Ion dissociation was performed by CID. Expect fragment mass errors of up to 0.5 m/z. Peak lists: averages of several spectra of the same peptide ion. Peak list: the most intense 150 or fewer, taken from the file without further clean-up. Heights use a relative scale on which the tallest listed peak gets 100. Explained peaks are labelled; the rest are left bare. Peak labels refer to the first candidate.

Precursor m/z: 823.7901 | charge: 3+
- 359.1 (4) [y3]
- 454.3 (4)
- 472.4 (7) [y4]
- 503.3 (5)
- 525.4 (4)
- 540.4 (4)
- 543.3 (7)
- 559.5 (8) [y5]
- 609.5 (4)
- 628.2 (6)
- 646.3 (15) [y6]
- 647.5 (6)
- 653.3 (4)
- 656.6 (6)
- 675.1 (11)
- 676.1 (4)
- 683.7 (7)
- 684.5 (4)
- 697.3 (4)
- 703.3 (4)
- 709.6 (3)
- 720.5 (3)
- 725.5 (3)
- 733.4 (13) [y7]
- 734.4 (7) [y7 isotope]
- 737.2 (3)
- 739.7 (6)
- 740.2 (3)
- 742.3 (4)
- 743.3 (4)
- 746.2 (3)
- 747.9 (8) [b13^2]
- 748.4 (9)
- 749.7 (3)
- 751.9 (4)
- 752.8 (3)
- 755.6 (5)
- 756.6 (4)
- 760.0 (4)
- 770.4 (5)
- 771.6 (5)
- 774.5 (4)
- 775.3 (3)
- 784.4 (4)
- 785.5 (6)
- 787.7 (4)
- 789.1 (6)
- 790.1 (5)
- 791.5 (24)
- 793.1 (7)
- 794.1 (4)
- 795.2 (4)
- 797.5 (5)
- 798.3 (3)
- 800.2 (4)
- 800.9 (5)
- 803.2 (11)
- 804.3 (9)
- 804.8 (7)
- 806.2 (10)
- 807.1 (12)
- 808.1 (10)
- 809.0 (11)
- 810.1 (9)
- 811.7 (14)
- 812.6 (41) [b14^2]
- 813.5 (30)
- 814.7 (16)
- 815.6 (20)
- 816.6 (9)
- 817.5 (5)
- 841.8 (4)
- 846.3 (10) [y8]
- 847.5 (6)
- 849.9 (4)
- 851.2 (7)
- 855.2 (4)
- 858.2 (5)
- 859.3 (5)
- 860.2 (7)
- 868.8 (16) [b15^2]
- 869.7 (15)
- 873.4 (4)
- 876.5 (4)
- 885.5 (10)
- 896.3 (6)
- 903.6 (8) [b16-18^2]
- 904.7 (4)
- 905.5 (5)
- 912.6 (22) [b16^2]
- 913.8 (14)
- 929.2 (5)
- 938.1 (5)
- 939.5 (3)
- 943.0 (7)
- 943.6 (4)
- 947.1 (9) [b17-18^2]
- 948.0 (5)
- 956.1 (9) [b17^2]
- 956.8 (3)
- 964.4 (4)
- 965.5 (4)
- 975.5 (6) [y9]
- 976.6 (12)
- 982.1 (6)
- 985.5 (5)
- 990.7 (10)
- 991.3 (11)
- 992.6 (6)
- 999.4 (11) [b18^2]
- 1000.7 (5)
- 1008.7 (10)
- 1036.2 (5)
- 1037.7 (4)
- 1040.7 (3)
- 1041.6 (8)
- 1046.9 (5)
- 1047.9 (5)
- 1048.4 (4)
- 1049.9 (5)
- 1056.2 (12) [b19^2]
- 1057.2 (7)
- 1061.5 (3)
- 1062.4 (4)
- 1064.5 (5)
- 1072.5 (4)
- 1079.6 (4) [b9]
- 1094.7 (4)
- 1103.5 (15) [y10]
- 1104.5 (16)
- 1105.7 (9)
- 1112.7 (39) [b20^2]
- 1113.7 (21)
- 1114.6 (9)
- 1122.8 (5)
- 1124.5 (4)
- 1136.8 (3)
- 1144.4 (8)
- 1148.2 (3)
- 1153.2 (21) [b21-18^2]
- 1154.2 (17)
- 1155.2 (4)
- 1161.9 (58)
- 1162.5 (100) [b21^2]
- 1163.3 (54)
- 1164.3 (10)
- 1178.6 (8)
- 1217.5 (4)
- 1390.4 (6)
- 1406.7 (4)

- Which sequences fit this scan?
  ELIDRQPQVSSLQEISSSLLVK (prob. 99%)

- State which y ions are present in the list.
  y3, y4, y5, y6, y7, y8, y9 and y10.

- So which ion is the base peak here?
  Ion b21^2 is the peak at m/z 1162.5: the first 21 residues (ELIDRQPQVSSLQEISSSLLV), charge 2+.